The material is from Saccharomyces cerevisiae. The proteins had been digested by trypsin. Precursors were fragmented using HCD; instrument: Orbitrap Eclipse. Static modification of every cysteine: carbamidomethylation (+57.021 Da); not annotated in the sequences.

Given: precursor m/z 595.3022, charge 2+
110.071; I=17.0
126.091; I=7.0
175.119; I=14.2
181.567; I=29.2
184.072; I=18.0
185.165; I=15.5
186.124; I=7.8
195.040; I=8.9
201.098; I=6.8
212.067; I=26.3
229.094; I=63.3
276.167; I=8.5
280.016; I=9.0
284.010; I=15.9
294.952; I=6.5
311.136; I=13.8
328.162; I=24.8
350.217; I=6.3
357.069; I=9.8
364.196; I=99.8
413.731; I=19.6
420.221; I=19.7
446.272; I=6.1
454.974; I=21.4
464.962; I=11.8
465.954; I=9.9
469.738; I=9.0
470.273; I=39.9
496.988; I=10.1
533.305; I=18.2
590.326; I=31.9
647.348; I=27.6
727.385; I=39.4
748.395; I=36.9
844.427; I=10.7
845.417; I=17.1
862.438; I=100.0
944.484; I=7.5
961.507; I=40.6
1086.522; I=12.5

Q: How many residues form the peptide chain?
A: 10 residues in total.

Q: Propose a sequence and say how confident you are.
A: NNVNTNSK(ac)TR (99%)

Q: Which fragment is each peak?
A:
126.091	imm K(ac)-NH3
175.119	y1+
201.098	a2+
212.067	b2-NH3+
229.094	b2+
276.167	y2+
311.136	b3-NH3+
328.162	b3+
446.272	y3+
533.305	y4+
647.348	y5+
748.395	y6+
844.427	y7-H2O+
845.417	y7-NH3+
862.438	y7+
944.484	y8-NH3+
961.507	y8+

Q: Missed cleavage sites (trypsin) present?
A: Zero missed sites.